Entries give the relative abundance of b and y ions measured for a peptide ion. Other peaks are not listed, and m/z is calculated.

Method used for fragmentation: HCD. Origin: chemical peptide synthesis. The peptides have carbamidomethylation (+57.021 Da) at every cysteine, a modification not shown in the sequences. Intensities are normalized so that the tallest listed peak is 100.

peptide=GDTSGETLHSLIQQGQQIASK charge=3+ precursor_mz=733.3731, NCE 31
147.113 29 y1
173.056 40 b2
234.145 28 y2
274.103 34 b3
305.182 35 y3
418.157 3 b5
418.266 12 y4
430.235 6 y8(2+)
546.325 13 y5
549.757 3 b11(2+)
550.807 1 y10(2+)
606.299 7 b12(2+)
648.247 1 b7
670.328 4 b13(2+)
674.383 13 y6
719.394 26 y13(2+)
731.405 42 y7
734.357 100 b14(2+)
775.936 4 y14(2+)
826.460 16 y15(2+)
859.463 28 y8
898.390 8 b9
919.492 36 y17(2+)
963.008 13 y18(2+)
987.522 8 y9
1013.532 1 y19(2+)
1098.506 14 b11
1100.606 6 y10
1211.590 7 b12
1437.781 3 y13

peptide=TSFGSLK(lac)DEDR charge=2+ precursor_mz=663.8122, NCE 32
175.119 39 y1
189.087 36 b2
290.146 15 y2
336.155 4 b3
367.669 2 y5(2+)
393.177 4 b4
419.188 21 y3
424.211 5 y6(2+)
467.727 7 y7(2+)
480.209 1 b5
496.238 6 y8(2+)
534.215 34 y4
569.772 17 y9(2+)
593.293 1 b6
734.332 48 y5
847.416 33 y6
934.448 28 y7
991.469 100 y8
1037.479 1 b9
1138.537 38 y9
1225.570 4 y10

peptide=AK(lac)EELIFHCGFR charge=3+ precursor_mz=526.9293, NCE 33
175.119 73 y1
201.105 7 b3(2+)
272.160 100 b2
322.187 5 y2
379.209 43 y3
401.203 24 b3
530.246 13 b4
643.330 19 b5

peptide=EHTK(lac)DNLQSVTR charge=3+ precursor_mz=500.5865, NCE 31
175.119 39 y1
231.637 1 y4(2+)
267.109 13 b2
276.167 16 y2
284.640 1 b4(2+)
295.666 3 y5(2+)
342.153 8 b5(2+)
368.156 8 b3
375.235 17 y3
399.175 12 b6(2+)
455.717 11 b7(2+)
462.267 100 y4
519.746 1 b8(2+)
568.273 8 b4
590.326 66 y5
683.299 11 b5
703.410 5 y6
797.342 40 b6
910.427 10 b7
1038.485 1 b8
1125.517 1 b9

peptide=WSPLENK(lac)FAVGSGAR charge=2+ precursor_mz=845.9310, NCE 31
175.119 23 y1
246.156 12 y2
274.119 13 b2
303.178 11 y3
371.171 2 b3
390.210 10 y4
447.231 49 y5
464.232 7 b7(2+)
482.764 1 y9(2+)
537.766 1 b8(2+)
539.786 1 y10(2+)
546.299 23 y6
604.307 12 y11(2+)
613.298 3 b5
617.337 30 y7
660.849 5 y12(2+)
709.375 100 y13(2+)
723.357 2 b13(2+)
727.341 1 b6
752.891 8 y14(2+)
758.875 1 b14(2+)
764.405 50 y8
927.457 3 b7
964.521 20 y9
1074.526 1 b8
1078.564 40 y10
1145.563 5 b9
1207.607 35 y11
1301.652 1 b11
1320.691 8 y12
1388.684 1 b12
1417.743 15 y13
1504.775 3 y14

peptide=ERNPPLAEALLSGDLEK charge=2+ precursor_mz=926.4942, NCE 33
147.113 71 y1
276.155 42 y2
286.151 21 b2
389.239 45 y3
400.194 63 b3
454.235 14 b8(2+)
489.754 52 b9(2+)
497.247 6 b4
504.266 15 y4
546.296 29 b10(2+)
561.288 32 y5
602.838 10 b11(2+)
646.354 12 b12(2+)
648.320 74 y6
726.901 12 y14(2+)
732.378 16 b14(2+)
761.404 37 y7
778.421 30 b7
861.973 39 y16(2+)
874.488 13 y8
907.463 39 b8
945.525 19 y9
978.500 59 b9
1091.584 60 b10
1145.605 15 y11
1204.668 44 b11
1291.700 17 b12
1348.722 8 b13
1355.742 8 y13
1452.794 21 y14
1463.749 100 b14
1576.833 21 b15
1705.875 27 b16

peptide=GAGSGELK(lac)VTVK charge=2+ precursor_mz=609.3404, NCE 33
129.066 46 b2
147.113 40 y1
186.087 27 b3
246.181 20 y2
273.119 16 b4
330.141 2 b5
347.229 58 y3
380.252 10 y6(2+)
446.297 56 y4
459.183 3 b6
473.284 3 y8(2+)
572.267 3 b7
646.413 93 y5
759.497 99 y6
888.540 32 y7
945.562 100 y8
1032.594 28 y9
1089.615 42 y10